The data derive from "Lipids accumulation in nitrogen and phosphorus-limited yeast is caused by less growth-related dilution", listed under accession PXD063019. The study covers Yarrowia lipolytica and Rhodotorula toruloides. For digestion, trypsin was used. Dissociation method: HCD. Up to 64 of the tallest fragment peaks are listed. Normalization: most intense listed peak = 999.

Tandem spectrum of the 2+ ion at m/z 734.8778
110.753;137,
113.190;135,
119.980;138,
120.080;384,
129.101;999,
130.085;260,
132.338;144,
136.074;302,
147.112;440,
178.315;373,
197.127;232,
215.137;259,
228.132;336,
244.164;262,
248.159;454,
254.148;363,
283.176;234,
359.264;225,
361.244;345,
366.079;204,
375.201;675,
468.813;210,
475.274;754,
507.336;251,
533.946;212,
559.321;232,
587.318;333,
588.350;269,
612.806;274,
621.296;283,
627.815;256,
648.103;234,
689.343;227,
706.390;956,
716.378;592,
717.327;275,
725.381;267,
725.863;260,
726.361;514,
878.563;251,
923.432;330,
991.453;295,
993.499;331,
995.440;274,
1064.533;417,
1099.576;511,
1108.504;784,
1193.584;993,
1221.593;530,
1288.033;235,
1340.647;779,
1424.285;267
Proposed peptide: KFEAQC(nem)YILTK
Probability: 0.99
Modifications: N-ethylmaleimide on C6 | Elemental formula: C68H105N15O19S | Explained intensity: 42% | Cleavages seen: 8 of 10 | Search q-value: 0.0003 | Measured neutral mass: 1467.741 Da | Residues whose order the peaks leave open: Q5-Y7
Assignments: y1-H2O+ at 129.101; y9+ at 1193.584; b8+ at 1108.504; y10+ at 1340.647; b9+ at 1221.593; precursor-NH3++ at 726.361; y2+ at 248.159; y1+ at 147.112; y8+ at 1064.533; Imm-F at 120.080; y3+ at 361.244; y7+ at 993.499; Imm-Y at 136.074; b7+ at 995.440; precursor-H2O++ at 725.863; y1-NH3+ at 130.085